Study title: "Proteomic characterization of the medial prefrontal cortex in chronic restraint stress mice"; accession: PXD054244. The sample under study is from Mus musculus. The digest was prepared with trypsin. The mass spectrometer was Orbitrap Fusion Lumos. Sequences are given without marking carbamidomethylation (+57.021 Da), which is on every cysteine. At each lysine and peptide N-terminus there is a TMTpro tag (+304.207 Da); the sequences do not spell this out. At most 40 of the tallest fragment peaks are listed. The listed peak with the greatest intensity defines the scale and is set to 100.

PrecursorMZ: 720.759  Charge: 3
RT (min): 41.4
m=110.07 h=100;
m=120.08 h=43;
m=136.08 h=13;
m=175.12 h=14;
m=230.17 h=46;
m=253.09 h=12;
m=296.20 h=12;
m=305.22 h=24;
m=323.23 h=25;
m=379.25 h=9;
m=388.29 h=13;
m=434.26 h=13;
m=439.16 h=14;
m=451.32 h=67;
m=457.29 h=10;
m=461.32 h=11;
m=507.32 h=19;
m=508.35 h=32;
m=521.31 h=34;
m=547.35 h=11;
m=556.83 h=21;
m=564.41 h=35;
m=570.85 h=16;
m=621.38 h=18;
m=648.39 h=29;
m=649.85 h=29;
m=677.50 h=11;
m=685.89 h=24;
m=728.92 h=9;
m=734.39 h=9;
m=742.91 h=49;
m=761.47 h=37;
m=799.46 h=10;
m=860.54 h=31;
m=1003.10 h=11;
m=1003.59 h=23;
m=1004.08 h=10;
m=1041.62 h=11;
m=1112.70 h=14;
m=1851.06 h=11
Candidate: EITIVHDADLQIGK
Assignment confidence: 99%
Other possibilities: none in contention
Matched intensity: 42%
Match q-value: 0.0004
Organism: Mus musculus
Precursor neutral mass: 2159.255 Da
Residues whose order the peaks leave open: H6-D9, L10-I12
Fragment annotation: 110.07: imm(H); 305.22: tag ion; 434.26: b1+; 439.16: internal HDAD; 451.32: y1+; 508.35: y2+; 547.35: b2+; 648.39: b3+; 649.85: b9++; 761.47: b4+; 860.54: b5+